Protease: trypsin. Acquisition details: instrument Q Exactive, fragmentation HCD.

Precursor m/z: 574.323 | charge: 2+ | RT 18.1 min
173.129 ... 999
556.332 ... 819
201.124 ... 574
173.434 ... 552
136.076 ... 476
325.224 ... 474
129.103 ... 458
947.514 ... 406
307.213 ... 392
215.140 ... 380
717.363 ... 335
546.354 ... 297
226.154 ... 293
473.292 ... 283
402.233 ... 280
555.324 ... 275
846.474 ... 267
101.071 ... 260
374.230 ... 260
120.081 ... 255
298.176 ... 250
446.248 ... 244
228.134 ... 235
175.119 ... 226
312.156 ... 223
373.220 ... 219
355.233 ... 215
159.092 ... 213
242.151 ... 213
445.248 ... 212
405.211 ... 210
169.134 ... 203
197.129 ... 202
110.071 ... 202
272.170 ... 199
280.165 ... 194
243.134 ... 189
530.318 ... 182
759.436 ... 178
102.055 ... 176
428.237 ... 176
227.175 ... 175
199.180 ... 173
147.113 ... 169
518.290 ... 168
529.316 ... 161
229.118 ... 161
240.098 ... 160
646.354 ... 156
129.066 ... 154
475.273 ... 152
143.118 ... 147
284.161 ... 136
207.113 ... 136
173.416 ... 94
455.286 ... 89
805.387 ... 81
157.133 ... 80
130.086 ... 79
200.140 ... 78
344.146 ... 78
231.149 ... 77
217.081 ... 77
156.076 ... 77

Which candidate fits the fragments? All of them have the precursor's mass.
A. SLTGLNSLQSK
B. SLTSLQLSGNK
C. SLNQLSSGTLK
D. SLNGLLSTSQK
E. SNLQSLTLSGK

Answer: B

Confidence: high
Fragment matches: {"y(1) +K": 147.113, "y(4) +SGN": 405.211, "y(5) +L": 518.290, "y(6) +Q": 646.354, "y(7) +L": 759.436, "y(8) +S": 846.474, "y(9) +T": 947.514, "b(2) +SL": 201.124, "y(1)-H2O": 129.103, "y(1)-NH3": 130.086, "b(3)-H2O": 284.161, "a(2)": 173.129, "internal LQL": 355.233, "imm(Q)": 101.071}